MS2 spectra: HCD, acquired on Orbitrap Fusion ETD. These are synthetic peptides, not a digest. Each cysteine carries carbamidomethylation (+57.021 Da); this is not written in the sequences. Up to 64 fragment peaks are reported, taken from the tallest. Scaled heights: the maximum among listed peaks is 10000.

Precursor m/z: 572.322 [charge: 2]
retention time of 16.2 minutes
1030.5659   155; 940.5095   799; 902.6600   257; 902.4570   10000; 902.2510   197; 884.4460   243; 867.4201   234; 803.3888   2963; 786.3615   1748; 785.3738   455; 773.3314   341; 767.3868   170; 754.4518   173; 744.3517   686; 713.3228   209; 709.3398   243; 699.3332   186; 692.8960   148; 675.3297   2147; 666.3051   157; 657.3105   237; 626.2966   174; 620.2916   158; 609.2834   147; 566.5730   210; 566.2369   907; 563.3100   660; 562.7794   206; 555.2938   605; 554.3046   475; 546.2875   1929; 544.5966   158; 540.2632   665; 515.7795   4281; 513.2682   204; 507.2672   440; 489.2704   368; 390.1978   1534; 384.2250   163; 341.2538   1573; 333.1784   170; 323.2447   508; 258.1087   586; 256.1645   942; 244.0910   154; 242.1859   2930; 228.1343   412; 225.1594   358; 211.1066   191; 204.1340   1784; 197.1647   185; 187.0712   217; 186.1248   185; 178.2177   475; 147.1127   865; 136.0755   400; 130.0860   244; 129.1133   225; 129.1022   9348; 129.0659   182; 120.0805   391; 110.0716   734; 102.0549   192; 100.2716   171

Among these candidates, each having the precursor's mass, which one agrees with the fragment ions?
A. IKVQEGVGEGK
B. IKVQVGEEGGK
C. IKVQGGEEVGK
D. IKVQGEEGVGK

Chosen: A (IKVQEGVGEGK).

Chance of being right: 99%
Annotation: 102.0549 [imm E] | 129.1022 [y1-18] | 130.0860 [y1-17] | 147.1127 [y1] | 186.1248 [y2-18] | 187.0712 [EG internal] | 204.1340 [y2] | 225.1594 [b2-17] | 228.1343 [VQ internal] | 242.1859 [b2] | 244.0910 [GEG internal] | 258.1087 [QE internal] | 323.2447 [b3-18] | 333.1784 [y3] | 341.2538 [b3] | 390.1978 [y4] | 489.2704 [y5] | 507.2672 [y10-17^2+] | 515.7795 [y10^2+] | 546.2875 [y6] | 675.3297 [y7] | 754.4518 [b7] | 785.3738 [y8-18] | 786.3615 [y8-17] | 803.3888 [y8] | 884.4460 [y9-18] | 902.4570 [y9] | 940.5095 [b9]